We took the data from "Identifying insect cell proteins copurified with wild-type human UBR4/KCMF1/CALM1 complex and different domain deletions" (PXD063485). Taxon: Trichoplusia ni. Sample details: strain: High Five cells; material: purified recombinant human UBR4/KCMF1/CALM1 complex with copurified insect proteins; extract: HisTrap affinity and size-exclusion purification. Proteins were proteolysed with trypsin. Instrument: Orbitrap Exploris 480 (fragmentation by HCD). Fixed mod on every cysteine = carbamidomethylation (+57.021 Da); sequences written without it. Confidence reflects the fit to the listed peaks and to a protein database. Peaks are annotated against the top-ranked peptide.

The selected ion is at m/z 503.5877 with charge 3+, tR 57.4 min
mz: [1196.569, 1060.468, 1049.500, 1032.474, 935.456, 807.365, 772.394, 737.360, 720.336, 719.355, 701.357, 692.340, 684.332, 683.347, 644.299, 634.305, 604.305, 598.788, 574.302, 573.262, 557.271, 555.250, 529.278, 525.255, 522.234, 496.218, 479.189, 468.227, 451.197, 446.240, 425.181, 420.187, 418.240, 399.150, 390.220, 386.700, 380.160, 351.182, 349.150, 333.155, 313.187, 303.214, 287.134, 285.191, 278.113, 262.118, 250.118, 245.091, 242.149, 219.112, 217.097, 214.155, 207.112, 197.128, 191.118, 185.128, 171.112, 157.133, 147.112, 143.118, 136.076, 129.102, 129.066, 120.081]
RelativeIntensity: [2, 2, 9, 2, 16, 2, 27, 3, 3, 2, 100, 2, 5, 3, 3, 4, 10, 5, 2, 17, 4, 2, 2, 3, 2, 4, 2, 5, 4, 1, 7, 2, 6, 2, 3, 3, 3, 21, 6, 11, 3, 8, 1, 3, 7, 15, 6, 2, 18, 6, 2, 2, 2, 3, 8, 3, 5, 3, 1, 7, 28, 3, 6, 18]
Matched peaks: 120.08 imm F, 129.07 b2, 129.10 y1-H2O, 136.08 imm Y, 143.12 int GL-CO, 147.11 y1, 157.13 int LA-CO, 171.11 int GL, 185.13 int LA, 191.12 int AF-CO, 214.16 a3, 219.11 int AF, 242.15 b3, 250.12 int NY-CO, 262.12 int FN, 278.11 int NY, 285.19 a4, 303.21 y2, 313.19 b4, 333.16 int AFN, 349.15 int NYA, 351.18 y6++, 386.70 y7++, 399.15 int PGED, 418.24 y3, 425.18 int FNY, 446.24 int LAFN, 496.22 int AFNY, 525.26 y9++, 555.25 int PGEDR, 557.27 b6-NH3, 574.30 b6, 598.79 y10++, 604.31 y5, 634.31 y11++, 683.35 y6-H2O, 684.33 y6-NH3, 701.36 y6, 719.36 y13++, 720.34 b7-NH3, 737.36 b7, 772.39 y7, 935.46 y8, 1032.47 y9-NH3, 1049.50 y9, 1196.57 y10
Possible sequences:
1. AGLAFNYAPGEDRK, probability 0.99
Modifications: none; Calculated mass: 1507.7419 Da; Cleavages seen: 12 of 13; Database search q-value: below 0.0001; Taxon: Trichoplusia ni; Neutral mass: 1507.741 Da; Stretches of unproven order: G10-E11